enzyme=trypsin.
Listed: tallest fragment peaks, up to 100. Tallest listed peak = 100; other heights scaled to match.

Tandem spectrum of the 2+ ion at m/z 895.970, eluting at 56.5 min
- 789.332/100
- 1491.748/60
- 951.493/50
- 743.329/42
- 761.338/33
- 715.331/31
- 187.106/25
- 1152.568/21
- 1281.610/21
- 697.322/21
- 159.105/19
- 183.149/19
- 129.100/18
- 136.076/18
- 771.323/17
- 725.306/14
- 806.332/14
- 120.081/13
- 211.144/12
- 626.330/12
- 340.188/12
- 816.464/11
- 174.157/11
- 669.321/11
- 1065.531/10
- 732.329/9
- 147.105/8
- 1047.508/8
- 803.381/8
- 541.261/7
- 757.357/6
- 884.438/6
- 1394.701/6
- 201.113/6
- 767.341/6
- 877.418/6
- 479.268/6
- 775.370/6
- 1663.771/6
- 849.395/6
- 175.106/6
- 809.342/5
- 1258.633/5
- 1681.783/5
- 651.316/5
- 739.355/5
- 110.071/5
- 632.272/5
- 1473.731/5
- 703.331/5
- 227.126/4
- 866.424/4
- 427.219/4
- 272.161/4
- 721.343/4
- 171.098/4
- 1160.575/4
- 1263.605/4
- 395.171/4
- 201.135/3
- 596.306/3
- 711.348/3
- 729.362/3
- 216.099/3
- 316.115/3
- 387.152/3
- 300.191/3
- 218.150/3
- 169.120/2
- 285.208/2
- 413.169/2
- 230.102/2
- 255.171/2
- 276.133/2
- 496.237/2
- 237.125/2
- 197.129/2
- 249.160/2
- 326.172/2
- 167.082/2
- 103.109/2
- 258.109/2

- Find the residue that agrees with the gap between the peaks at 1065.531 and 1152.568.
  With a residue mass of 87.032, serine (S) matches the gap of 87.037.

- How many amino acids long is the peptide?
  17 residues in total.

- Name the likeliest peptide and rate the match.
  SVIPLESNPEVFGGFAK
Assignment confidence: 0.99

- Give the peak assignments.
  120.081  imm F
187.106  b2
218.150  y2
276.133  GFA internal
300.191  b3
326.172  PEV internal
340.188  PLE internal
427.219  PLES internal
541.261  PLESN internal
626.330  y6
951.493  y9
1065.531  y10
1152.568  y11
1263.605  y12-H2O
1281.610  y12
1394.701  y13
1473.731  y14-H2O
1491.748  y14

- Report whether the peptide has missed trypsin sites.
  No site was missed.

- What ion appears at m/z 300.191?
  What appears at m/z 300.191 is b3, namely the first 3 residues (SVI), charge 1+.